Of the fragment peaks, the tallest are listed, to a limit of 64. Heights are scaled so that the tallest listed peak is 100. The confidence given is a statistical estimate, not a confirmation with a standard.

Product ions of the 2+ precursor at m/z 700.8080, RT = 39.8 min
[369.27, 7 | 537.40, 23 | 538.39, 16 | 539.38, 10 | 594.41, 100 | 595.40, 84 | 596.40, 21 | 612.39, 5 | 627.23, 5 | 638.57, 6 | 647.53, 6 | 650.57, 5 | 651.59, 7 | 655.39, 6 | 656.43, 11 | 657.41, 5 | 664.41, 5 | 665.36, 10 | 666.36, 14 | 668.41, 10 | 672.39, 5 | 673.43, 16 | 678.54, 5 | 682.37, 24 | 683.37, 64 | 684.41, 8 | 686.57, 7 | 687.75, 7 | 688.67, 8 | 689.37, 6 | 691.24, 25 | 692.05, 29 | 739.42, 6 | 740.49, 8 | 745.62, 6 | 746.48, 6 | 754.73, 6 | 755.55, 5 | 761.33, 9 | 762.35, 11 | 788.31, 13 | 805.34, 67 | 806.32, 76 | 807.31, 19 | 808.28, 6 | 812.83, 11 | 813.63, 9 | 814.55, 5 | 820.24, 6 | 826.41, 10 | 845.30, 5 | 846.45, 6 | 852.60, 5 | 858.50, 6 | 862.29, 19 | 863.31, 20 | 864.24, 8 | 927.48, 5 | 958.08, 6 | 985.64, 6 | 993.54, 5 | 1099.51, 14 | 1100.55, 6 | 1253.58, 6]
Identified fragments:
y4	369.27
b13++	656.43
y7	668.41
parent-H2O++	692.05
y8	739.42
y9	826.41
b8-NH3	845.30
b8	862.29
y10	927.48
y12	1099.51
y12 iso1	1100.55
Best candidate: WDN(+0.98)GTSAEAVAAHA
Certainty: 85%
Close rivals: none found
Formula: C59H85N17O23
Monoisotopic mass: 1399.6004 Da
Mass error: +0.7 ppm
Matched intensity: 13%
Protein: Glycine cleavage system P protein (CHLRE_12g534800v5, A8IVM9)
Residues: 1026-1039
Species: Chlamydomonas reinhardtii
Neutral mass: 1399.601 Da

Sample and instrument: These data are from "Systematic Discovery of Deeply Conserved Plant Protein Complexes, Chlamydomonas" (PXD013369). Species of origin: Chlamydomonas reinhardtii. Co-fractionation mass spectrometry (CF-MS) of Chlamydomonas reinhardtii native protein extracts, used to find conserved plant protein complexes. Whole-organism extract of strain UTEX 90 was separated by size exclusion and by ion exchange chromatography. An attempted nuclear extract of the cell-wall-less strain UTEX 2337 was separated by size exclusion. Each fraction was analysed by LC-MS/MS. The sample: run type: fraction series; material: whole cells; fraction: 50. Proteolysis: trypsin. Precursor fragmentation: CID. Fragment tolerance: 0.5 m/z.